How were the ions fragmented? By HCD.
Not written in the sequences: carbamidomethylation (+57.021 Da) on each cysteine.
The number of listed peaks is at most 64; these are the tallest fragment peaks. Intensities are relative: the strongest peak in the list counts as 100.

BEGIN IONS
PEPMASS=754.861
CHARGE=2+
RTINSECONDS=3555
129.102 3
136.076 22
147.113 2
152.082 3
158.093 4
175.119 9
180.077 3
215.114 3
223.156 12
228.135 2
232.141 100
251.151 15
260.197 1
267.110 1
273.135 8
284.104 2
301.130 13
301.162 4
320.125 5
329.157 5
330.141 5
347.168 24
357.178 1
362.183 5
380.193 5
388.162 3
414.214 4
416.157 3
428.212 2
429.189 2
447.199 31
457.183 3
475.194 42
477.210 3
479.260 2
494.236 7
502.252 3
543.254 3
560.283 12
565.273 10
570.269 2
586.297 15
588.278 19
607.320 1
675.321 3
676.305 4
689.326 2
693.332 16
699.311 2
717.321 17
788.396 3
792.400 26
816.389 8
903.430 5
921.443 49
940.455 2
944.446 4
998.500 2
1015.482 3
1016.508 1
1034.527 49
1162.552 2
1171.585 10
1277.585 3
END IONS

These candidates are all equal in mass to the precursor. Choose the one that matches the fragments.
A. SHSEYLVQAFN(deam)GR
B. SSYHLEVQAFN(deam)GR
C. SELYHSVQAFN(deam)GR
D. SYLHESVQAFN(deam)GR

The answer is B. b and y ions that find a matching peak: 13 for A, 19 for B, 14 for C and 13 for D.

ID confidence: firm
Ion assignments:
* 136.076 = Y immonium
* 158.093 = y(1)-NH3
* 175.119 = y(1)
* 215.114 = y(2)-NH3
* 223.156 = HL-CO internal
* 228.135 = VQ internal
* 232.141 = y(2)
* 251.151 = HL internal
* 273.135 = YH-CO internal
* 301.130 = YH internal
* 320.125 = b(3)-H2O
* 329.157 = y(3)-H2O
* 330.141 = y(3)-NH3
* 347.168 = y(3)
* 357.178 = EVQ internal
* 362.183 = HLE-H2O internal
* 380.193 = HLE internal
* 388.162 = SYH internal
* 414.214 = YHL internal
* 428.212 = EVQA internal
* 447.199 = a(4)
* 457.183 = b(4)-H2O
* 475.194 = b(4)
* 477.210 = y(4)-NH3
* 479.260 = HLEV internal
* 494.236 = y(4)
* 543.254 = YHLE internal
* 560.283 = a(5)
* 565.273 = y(5)
* 570.269 = b(5)-H2O
* 586.297 = y(10)^2+
* 588.278 = b(5)
* 676.305 = y(6)-NH3
* 689.326 = a(6)
* 693.332 = y(6)
* 699.311 = b(6)-H2O
* 717.321 = b(6)
* 788.396 = a(7)
* 792.400 = y(7)
* 816.389 = b(7)
* 903.430 = y(8)-H2O
* 921.443 = y(8)
* 944.446 = b(8)
* 1015.482 = b(9)
* 1016.508 = y(9)-H2O
* 1034.527 = y(9)
* 1162.552 = b(10)
* 1171.585 = y(10)
* 1277.585 = b(11)